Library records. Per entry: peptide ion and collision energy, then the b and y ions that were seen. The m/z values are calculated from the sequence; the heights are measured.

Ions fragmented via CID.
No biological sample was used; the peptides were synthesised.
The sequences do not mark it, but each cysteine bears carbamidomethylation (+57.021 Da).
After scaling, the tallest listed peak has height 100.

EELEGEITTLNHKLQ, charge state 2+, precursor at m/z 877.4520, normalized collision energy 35
#1 (259.092 2) <b(2)>
#2 (260.160 2) <y(2)>
#3 (372.177 7) <b(3)>
#4 (388.255 14) <y(3)>
#5 (427.248 2) <y(7)²⁺>
#6 (501.219 8) <b(4)>
#7 (525.314 16) <y(4)>
#8 (534.314 2) <y(9)²⁺>
#9 (558.241 6) <b(5)>
#10 (627.346 25) <y(11)²⁺>
#11 (639.357 30) <y(5)>
#12 (687.283 21) <b(6)>
#13 (691.867 18) <y(12)²⁺>
#14 (747.875 18) <b(13)²⁺>
#15 (748.409 50) <y(13)²⁺>
#16 (752.441 20) <y(6)>
#17 (800.367 22) <b(7)>
#18 (804.417 100) <b(14)²⁺>
#19 (812.931 12) <y(14)²⁺>
#20 (853.489 39) <y(7)>
#21 (901.415 11) <b(8)>
#22 (954.537 73) <y(8)>
#23 (1002.463 10) <b(9)>
#24 (1067.621 46) <y(9)>
#25 (1115.547 10) <b(10)>
#26 (1196.663 10) <y(10)>
#27 (1229.590 5) <b(11)>
#28 (1253.685 52) <y(11)>
#29 (1366.649 20) <b(12)>
#30 (1382.727 12) <y(12)>
#31 (1494.743 10) <b(13)>
#32 (1495.812 9) <y(13)>
#33 (1607.828 2) <b(14)>

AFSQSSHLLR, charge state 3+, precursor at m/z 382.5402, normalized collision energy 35
#1 (175.119 1) <y(1)>
#2 (201.147 1) <y(3)²⁺>
#3 (219.113 14) <b(2)>
#4 (269.677 1) <y(4)²⁺>
#5 (288.203 1) <y(2)>
#6 (306.145 1) <b(3)>
#7 (313.193 1) <y(5)²⁺>
#8 (356.709 2) <y(6)²⁺>
#9 (373.167 2) <b(7)²⁺>
#10 (401.287 1) <y(3)>
#11 (420.738 2) <y(7)²⁺>
#12 (429.709 1) <b(8)²⁺>
#13 (434.203 1) <b(4)>
#14 (464.254 100) <y(8)²⁺>
#15 (486.251 1) <b(9)²⁺>
#16 (521.235 1) <b(5)>
#17 (537.788 6) <y(9)²⁺>
#18 (538.346 1) <y(4)>
#19 (608.267 1) <b(6)>
#20 (625.378 1) <y(5)>
#21 (712.410 1) <y(6)>
#22 (840.469 1) <y(7)>

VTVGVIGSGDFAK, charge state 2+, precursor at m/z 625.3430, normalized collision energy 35
#1 (201.123 3) <b(2)>
#2 (218.150 2) <y(2)>
#3 (300.192 1) <b(3)>
#4 (312.653 1) <y(6)²⁺>
#5 (341.164 2) <y(7)²⁺>
#6 (357.213 9) <b(4)>
#7 (365.218 7) <y(3)>
#8 (397.706 1) <y(8)²⁺>
#9 (447.240 1) <y(9)²⁺>
#10 (456.282 23) <b(5)>
#11 (475.751 1) <y(10)²⁺>
#12 (480.245 6) <y(4)>
#13 (525.285 38) <y(11)²⁺>
#14 (537.267 17) <y(5)>
#15 (569.366 26) <b(6)>
#16 (575.809 5) <y(12)²⁺>
#17 (624.299 1) <y(6)>
#18 (626.387 1) <b(7)>
#19 (681.320 100) <y(7)>
#20 (713.419 5) <b(8)>
#21 (770.441 2) <b(9)>
#22 (794.404 92) <y(8)>
#23 (885.468 3) <b(10)>
#24 (893.473 10) <y(9)>
#25 (950.494 31) <y(10)>
#26 (1032.536 3) <b(11)>
#27 (1049.563 16) <y(11)>
#28 (1103.573 4) <b(12)>
#29 (1150.610 1) <y(12)>

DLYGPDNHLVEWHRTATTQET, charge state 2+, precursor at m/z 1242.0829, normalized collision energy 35
#1 (377.167 1) <y(3)>
#2 (392.182 1) <b(3)>
#3 (449.203 1) <b(4)>
#4 (478.214 1) <y(4)>
#5 (546.256 1) <b(5)>
#6 (579.262 2) <y(5)>
#7 (627.293 1) <b(11)²⁺>
#8 (650.299 2) <y(6)>
#9 (661.283 2) <b(6)>
#10 (680.318 1) <y(11)²⁺>
#11 (720.333 1) <b(12)²⁺>
#12 (729.852 1) <y(12)²⁺>
#13 (751.347 3) <y(7)>
#14 (775.326 1) <b(7)>
#15 (786.394 1) <y(13)²⁺>
#16 (854.924 3) <y(14)²⁺>
#17 (866.913 1) <b(14)²⁺>
#18 (907.448 35) <y(8)>
#19 (912.385 73) <b(8)>
#20 (917.437 3) <b(15)²⁺>
#21 (952.956 13) <b(16)²⁺>
#22 (969.459 2) <y(16)²⁺>
#23 (1017.985 7) <y(17)²⁺>
#24 (1025.469 23) <b(9)>
#25 (1044.507 40) <y(9)>
#26 (1046.496 53) <y(18)²⁺>
#27 (1054.003 4) <b(18)²⁺>
#28 (1118.032 26) <b(19)²⁺>
#29 (1124.537 35) <b(10)>
#30 (1128.027 27) <y(19)²⁺>
#31 (1182.554 67) <b(20)²⁺>
#32 (1184.569 100) <y(20)²⁺>
#33 (1230.586 22) <y(10)>
#34 (1253.580 13) <b(11)>
#35 (1359.629 38) <y(11)>
#36 (1439.659 12) <b(12)>
#37 (1458.697 26) <y(12)>
#38 (1571.781 16) <y(13)>
#39 (1576.718 12) <b(13)>
#40 (1708.840 6) <y(14)>
#41 (1732.819 6) <b(14)>
#42 (1822.883 8) <y(15)>
#43 (1833.867 2) <b(15)>
#44 (1904.904 2) <b(16)>
#45 (1937.910 1) <y(16)>

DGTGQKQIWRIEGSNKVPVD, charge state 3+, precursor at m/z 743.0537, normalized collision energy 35
#1 (233.113 1) <y(2)>
#2 (274.103 1) <b(3)>
#3 (279.168 1) <y(5)²⁺>
#4 (330.166 20) <y(3)>
#5 (331.125 3) <b(4)>
#6 (336.190 1) <y(6)²⁺>
#7 (358.172 1) <b(7)²⁺>
#8 (408.217 1) <y(8)²⁺>
#9 (414.714 1) <b(8)²⁺>
#10 (429.234 2) <y(4)>
#11 (459.183 1) <b(5)>
#12 (529.280 1) <y(10)²⁺>
#13 (557.329 1) <y(5)>
#14 (585.804 2) <b(10)²⁺>
#15 (587.278 1) <b(6)>
#16 (607.330 1) <y(11)²⁺>
#17 (642.346 2) <b(11)²⁺>
#18 (671.372 1) <y(6)>
#19 (700.370 3) <y(12)²⁺>
#20 (706.868 6) <b(12)²⁺>
#21 (715.337 2) <b(7)>
#22 (735.378 1) <b(13)²⁺>
#23 (756.912 1) <y(13)²⁺>
#24 (758.404 1) <y(7)>
#25 (778.894 1) <b(14)²⁺>
#26 (815.426 2) <y(8)>
#27 (820.941 2) <y(14)²⁺>
#28 (828.421 2) <b(8)>
#29 (835.916 3) <b(15)²⁺>
#30 (884.989 4) <y(15)²⁺>
#31 (899.963 27) <b(16)²⁺>
#32 (944.468 1) <y(9)>
#33 (949.498 100) <b(17)²⁺>
#34 (977.529 1) <y(17)²⁺>
#35 (1014.500 1) <b(9)>
#36 (1028.053 1) <y(18)²⁺>
#37 (1047.558 1) <b(19)²⁺>
#38 (1056.563 1) <y(19)²⁺>
#39 (1057.552 1) <y(10)>
#40 (1170.601 1) <b(10)>
#41 (1213.654 1) <y(11)>
#42 (1283.686 1) <b(11)>
#43 (1412.728 1) <b(12)>
#44 (1469.750 1) <b(13)>
#45 (1512.817 1) <y(13)>
#46 (1556.782 1) <b(14)>
#47 (1670.824 1) <b(15)>